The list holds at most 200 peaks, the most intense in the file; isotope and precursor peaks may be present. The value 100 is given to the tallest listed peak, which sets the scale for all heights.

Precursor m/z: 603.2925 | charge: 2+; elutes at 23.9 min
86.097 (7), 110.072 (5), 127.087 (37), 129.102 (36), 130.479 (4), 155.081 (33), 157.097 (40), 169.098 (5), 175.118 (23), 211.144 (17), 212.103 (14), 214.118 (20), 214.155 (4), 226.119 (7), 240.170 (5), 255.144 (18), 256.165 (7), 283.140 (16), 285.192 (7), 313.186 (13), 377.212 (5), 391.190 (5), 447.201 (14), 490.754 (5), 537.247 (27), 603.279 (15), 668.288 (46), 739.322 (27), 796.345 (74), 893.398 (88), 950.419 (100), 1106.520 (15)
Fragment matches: 175.118 -> y1 +R | 377.212 -> y3 +TT | 537.247 -> y4 +C[+57.0215] | 668.288 -> y5 +M | 739.322 -> y6 +A | 796.345 -> y7 +G | 893.398 -> y8 +P | 447.201 -> y8++ | 950.419 -> y9 +G | 1106.520 -> y11 +GV | 157.097 -> b2 +VG | 256.165 -> b3 +V | 313.186 -> b4 +G | 129.102 -> a2 | 285.192 -> a4 | 127.087 -> internal GP-CO | 155.081 -> internal GP | 212.103 -> internal GPG | 214.118 -> internal GVG | 226.119 -> internal PGA | 283.140 -> internal GPGA
Call: VGVGPGAMC[+57.0215]TTR
Confidence: 99%
Also possible: none close
Mods: carbamidomethylation on C9
Elemental formula: C48H84N16O16S2
Calculated mass: 1204.5693 Da
Backbone bonds with an ion: 10 of 11
Precursor neutral mass: 1204.570 Da

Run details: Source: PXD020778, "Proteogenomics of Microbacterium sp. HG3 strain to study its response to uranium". Organism(s): Microbacterium sp. Recorded for this sample: strain: HG3. Proteolytic enzyme: trypsin. Analysis was carried out on Q Exactive HF.